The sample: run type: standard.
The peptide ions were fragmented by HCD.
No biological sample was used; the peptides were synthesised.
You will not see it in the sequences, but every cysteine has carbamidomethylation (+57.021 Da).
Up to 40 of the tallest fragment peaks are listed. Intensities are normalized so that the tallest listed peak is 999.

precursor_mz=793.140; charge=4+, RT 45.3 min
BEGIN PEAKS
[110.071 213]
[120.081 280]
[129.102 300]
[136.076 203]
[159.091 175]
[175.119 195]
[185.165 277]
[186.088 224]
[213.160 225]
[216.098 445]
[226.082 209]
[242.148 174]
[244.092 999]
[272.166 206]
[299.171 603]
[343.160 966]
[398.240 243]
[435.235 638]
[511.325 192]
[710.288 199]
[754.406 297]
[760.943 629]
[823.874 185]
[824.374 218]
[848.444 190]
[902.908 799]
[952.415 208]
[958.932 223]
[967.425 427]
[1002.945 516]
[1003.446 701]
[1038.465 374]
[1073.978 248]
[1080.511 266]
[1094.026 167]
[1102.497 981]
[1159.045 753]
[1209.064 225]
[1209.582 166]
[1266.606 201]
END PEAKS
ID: NEVIGQLVLGAAAEGTGGEHWKEICDYPR, 99%
PTMs: only the fixed ones
Formula: C138H213N39O45S
Calculated monoisotopic mass: 3168.5298 Da
Cleavages seen: 17 of 28
Observed mass: 3168.531 Da
Residues the ladder does not order: N1-E2, I4-L7, G15-T16, G17-H20, E23-I24, C25-D26, Y27-P28
Assignments:
immonium H	110.071
immonium Y	136.076
immonium W	159.091
y(1)	175.119
int. VI-CO	185.165
int. GQ	186.088
int. VI	213.160
a(2)	216.098
b(2)-H2O	226.082
int. QL	242.148
b(2)	244.092
int. IGQ	299.171
b(3)	343.160
int. VIGQ	398.240
y(3)	435.235
y(5)	710.288
b(7)	754.406
y(13)++	823.874
y(13)++ isotope	824.374
y(15)++	902.908
y(7)	952.415
y(16)++	967.425
y(17)++	1002.945
y(17)++ isotope	1003.446
y(18)++	1038.465
y(19)++	1073.978
y(8)	1080.511
y(20)++	1102.497
y(21)++	1159.045
y(9)	1266.606